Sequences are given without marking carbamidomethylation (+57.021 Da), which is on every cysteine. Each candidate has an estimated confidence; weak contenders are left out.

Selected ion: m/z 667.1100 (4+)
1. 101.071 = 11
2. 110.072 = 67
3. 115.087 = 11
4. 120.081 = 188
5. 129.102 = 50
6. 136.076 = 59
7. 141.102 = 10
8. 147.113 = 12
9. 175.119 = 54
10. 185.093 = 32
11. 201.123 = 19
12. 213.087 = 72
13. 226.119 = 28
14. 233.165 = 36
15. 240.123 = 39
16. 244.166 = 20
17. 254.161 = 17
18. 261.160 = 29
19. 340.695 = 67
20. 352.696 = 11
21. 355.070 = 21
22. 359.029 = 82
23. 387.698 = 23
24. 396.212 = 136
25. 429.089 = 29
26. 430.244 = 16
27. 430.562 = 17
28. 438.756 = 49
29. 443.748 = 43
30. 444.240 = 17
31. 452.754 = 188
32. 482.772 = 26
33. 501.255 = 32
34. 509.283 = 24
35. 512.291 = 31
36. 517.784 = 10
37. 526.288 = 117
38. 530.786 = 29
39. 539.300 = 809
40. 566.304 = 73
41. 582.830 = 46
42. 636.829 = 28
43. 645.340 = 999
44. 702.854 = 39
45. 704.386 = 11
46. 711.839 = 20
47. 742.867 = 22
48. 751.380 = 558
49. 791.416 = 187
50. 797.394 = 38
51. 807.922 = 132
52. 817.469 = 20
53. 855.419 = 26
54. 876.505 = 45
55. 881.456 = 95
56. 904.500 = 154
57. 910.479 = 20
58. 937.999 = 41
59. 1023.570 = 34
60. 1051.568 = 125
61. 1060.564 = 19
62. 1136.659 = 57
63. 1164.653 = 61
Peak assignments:
175.119	y1 +R
539.300	y11++
645.340	y13++ +PD
430.562	y13+++
702.854	y14++ +D
751.380	y15++ +P
501.255	y15+++
807.922	y16++ +L
881.456	y17++ +F
937.999	y18++ +L
185.093	b2 +SP
509.283	b5 +RPA
566.304	b6 +G
791.416	b8 +PQ
396.212	b8++
904.500	b9 +L
452.754	b9++
1051.568	b10 +F
526.288	b10++
1164.653	b11 +L
582.830	b11++
1060.564	y11-NH3
530.786	y11-NH3++
636.829	y13-NH3++
742.867	y15-NH3++
387.698	b8-NH3++
443.748	b9-H2O++
444.240	b9-NH3++
876.505	a9
1023.570	a10
1136.659	a11
213.087	internal PD
226.119	internal PQ
233.165	internal LF-CO
254.161	internal PR
261.160	internal LF
101.071	imm(Q)
120.081	imm(F)
Possible peptides:
- SPRPAGPQLFLPDPDPQRGGPGPGVR (confidence 90%)
Calculated mass: 2664.3885 Da | Mass error: +8.4 ppm | Cleavages seen: 11 of 25 | Source protein: Protein PAXX (PAXX, Q9BUH6) | Location: 152-177 | Protein's organism: Homo sapiens | Precursor neutral mass: 2664.411 Da | Residues whose order the peaks leave open: S1-P2, R3-A5, P7-Q8, P14-D15, P16-V25

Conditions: The origin of the sample is Homo sapiens. Sample conditions: strain: HEK293; material: cells; fraction: 02. The proteins had been digested by trypsin. Which fragmentation method? HCD.